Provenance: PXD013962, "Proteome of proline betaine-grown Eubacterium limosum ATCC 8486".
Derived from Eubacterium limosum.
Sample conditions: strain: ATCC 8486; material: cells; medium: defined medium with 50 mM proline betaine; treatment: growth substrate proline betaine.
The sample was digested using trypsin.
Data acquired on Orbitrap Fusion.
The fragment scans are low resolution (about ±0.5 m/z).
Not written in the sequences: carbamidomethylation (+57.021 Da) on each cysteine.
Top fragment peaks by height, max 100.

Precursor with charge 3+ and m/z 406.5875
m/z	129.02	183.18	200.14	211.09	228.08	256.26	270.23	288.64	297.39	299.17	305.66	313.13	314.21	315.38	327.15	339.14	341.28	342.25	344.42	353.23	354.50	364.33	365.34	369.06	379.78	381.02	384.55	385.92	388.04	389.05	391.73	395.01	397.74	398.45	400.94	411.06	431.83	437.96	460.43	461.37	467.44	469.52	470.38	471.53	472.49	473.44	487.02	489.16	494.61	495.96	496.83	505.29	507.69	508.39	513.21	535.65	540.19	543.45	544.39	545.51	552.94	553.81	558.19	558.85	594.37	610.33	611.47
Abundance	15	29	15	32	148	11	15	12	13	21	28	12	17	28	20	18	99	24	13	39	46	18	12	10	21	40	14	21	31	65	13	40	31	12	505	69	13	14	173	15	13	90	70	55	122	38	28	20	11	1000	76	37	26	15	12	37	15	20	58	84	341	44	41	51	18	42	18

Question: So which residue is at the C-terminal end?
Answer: That is lysine (K).

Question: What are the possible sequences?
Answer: LNAVLLHRPGK
Confidence: near certain, 99%

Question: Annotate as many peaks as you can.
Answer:
y8^2: 460.43
y9^2: 495.96
y10^2: 552.94
b2: 228.08
b3: 299.17
precursor-H2O^3: 400.94

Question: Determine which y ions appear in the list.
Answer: y8, y9 and y10.

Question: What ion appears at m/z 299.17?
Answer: Assignment for m/z 299.17: b3, i.e. the first 3 residues (LNA), charge 1+.

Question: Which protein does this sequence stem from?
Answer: Arginine deiminase (arcA, A0AAC9W1L8), residues 15 to 25.